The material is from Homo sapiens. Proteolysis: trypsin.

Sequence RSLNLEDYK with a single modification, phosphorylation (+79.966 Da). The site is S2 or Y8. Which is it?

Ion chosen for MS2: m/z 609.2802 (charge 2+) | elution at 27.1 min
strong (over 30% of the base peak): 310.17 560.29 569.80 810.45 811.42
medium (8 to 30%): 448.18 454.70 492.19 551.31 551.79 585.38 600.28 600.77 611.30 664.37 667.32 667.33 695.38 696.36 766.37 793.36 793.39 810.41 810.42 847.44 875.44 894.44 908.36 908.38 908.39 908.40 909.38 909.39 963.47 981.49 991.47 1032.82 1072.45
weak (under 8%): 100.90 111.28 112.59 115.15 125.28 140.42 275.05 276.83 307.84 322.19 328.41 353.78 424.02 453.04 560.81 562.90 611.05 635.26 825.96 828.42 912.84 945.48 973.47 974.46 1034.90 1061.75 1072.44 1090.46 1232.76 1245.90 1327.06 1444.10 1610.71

y2 at 310.17, b7²⁺ at 454.70 and y5 at 667.33: consistent with S2, not with Y8. So it is S2: RS(ph)LNLEDYK.

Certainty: firm, 98%
Explained peaks: y2 (310.17), y5 (667.33), y7 (894.44), b6 (793.36), b7 (908.39), b7²⁺ (454.70), y8-H3PO4 (963.47), b6-H3PO4 (695.38), b7-H3PO4 (810.41), b8-H3PO4 (973.47), precursor-H3PO4²⁺ (560.29), precursor-H2O²⁺ (600.28), precursor-NH3²⁺ (600.77)